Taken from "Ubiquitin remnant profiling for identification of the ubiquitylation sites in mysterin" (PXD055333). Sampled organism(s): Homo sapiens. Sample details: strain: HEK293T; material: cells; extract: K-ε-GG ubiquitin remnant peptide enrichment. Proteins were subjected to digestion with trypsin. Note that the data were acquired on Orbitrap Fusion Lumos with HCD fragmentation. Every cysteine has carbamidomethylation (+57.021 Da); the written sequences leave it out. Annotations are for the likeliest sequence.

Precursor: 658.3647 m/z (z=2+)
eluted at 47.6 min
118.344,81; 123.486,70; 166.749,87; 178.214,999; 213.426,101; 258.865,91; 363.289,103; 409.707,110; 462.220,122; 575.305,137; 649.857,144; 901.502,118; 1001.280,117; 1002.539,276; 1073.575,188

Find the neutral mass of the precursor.
The calculation (m/z − 1.00728) × 2 returns 1314.715 Da.

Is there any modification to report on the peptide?
Yes: a diglycine remnant of ubiquitin on K1.

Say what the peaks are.
462.220  y4
575.305  y5
901.502  y8
1002.539  y9
1073.575  y10
649.857  precursor-17(2+)

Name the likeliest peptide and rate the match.
K(+114.04)ATVNLLGEEK, probability 99%

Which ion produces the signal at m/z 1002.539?
m/z 1002.539, ion y9, the last 9 residues (TVNLLGEEK), charge 1+.

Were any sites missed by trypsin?
The peptide contains none.

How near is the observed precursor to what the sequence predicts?
The calculated m/z equals 658.3644; accordingly, the error equals +0.4 ppm.

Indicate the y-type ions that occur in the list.
y4, y5, y8, y9 and y10.